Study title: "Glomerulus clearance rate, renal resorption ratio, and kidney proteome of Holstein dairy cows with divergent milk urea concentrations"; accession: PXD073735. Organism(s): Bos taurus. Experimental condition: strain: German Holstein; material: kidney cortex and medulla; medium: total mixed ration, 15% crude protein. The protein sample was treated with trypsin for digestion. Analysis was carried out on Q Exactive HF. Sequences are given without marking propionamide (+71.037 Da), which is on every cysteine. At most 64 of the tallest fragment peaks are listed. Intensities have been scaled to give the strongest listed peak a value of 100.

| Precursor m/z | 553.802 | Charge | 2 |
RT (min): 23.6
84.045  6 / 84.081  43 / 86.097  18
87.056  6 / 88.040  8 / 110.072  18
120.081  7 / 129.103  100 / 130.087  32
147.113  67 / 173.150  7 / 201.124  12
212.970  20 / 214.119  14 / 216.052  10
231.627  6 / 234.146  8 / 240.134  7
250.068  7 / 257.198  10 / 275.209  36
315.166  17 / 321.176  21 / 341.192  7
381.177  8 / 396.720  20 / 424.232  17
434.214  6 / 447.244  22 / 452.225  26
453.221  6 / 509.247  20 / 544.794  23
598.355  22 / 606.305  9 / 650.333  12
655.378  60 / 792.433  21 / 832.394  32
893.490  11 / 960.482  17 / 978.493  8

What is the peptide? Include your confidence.
GGVTHGPPEKK
How sure: confident, 99%

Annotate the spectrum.
ion	m/z
y1	147.113
y2	275.209
y5	598.355
y6	655.378
y7	792.433
y7^2	396.720
y8	893.490
y8^2	447.244
b3	214.119
b4	315.166
b5	452.225
b6	509.247
b7	606.305
b9	832.394
b10	960.482
y1-H2O	129.103
y1-NH3	130.087
y2-H2O	257.198
b5-H2O	434.214
a2	87.056
a5	424.232
p-H2O^2	544.794
int VT	201.124
int GPPE	381.177
imm E-H2O	84.045
imm K-NH3	84.081
imm H	110.072

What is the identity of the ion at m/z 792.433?
m/z 792.433 is assigned as y7, that is, the last 7 residues (HGPPEKK), charge 1+.